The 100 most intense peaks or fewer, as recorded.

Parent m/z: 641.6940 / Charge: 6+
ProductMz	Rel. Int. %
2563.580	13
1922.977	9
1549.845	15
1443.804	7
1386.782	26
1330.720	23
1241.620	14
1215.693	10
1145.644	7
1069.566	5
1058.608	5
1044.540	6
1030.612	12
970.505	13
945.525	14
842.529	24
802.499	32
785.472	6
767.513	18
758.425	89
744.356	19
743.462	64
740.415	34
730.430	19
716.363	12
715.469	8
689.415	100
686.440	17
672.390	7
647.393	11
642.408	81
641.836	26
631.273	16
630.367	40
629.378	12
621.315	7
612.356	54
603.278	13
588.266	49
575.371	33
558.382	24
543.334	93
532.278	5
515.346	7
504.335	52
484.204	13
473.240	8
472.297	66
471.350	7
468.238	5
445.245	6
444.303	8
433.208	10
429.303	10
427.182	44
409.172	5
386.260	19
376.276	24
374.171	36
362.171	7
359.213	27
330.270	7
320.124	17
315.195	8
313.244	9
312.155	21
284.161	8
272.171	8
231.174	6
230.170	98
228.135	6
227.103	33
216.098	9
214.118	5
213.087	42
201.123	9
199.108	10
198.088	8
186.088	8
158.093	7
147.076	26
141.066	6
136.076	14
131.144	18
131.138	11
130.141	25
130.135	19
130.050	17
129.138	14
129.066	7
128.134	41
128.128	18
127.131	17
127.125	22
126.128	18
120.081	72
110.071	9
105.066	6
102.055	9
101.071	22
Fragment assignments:
- y1, 147.08
- y2, 504.34
- y3, 575.37
- y4, 689.42
- y5, 802.50
- y7, 1030.61
- b1, 359.21
- b2, 472.30
- b3, 543.33
- b4, 630.37
- b5, 758.43
- b7, 970.51
- b8, 1069.57
- b10, 1241.62
- y1-18, 129.07
- y4-17, 672.39
- y5-17, 785.47
- b4-18, 612.36
- b5-18, 740.42
- a2, 444.30
- a5, 730.43
- int(NA-28), 158.09
- int(NA), 186.09
- int(SQ-18), 198.09
- int(PE-28), 199.11
- int(SL), 201.12
- int(PD), 213.09
- int(VGG), 214.12
- int(SQ), 216.10
- int(PE), 227.10
- int(IN), 228.14
- int(PDV), 312.16
- int(DGF), 320.12
- int(FVD), 362.17
- int(PEF), 374.17
- int(PDVD), 427.18
- int(AK(+229.16)), 429.30
- int(DGFL), 433.21
- int(LK(+229.16)), 471.35
- int(PEFV), 473.24
- int(PDVDG), 484.20
- int(SLK(+229.16)), 558.38
- int(PEFVD), 588.27
- int(PDVDGF), 631.27
- imm(Q), 101.07
- imm(E), 102.06
- imm(F), 120.08
- whole tag, 230.17
- reporter, 126.13
- reporter, 127.13
- reporter, 127.13
- reporter, 128.13
- reporter, 128.13
- reporter, 129.14
- reporter, 130.14
- reporter, 130.14
- reporter, 131.14
- reporter, 131.14
- whole tag 13C, 231.17
Peptide: (+229.16)-ELASQPDVDGFLVGGASLK(+229.16)PEFVDIINAK(+229.16)Q (0.90)
Chemical formula: C166[13C]12H285N38[15N]3O52
Calculated mass: 3844.1231 Da
Explained intensity: 72%
Bonds covered: 14 of 29
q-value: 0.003
Taxon: Homo sapiens
Residues whose order the peaks leave open: P6-D7, D9-G10, F11-V23, D24-I25

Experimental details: The biological source of the sample is Homo sapiens. Recorded for this sample: material: esophageal biopsy; multiplexed: Barrett's esophagus, paired adjacent normal and non-Barrett's control biopsies. Protease used: trypsin. The mass spectrometer was Q Exactive HF-X. Charge deconvolution was applied to those fragments whose charge was readable.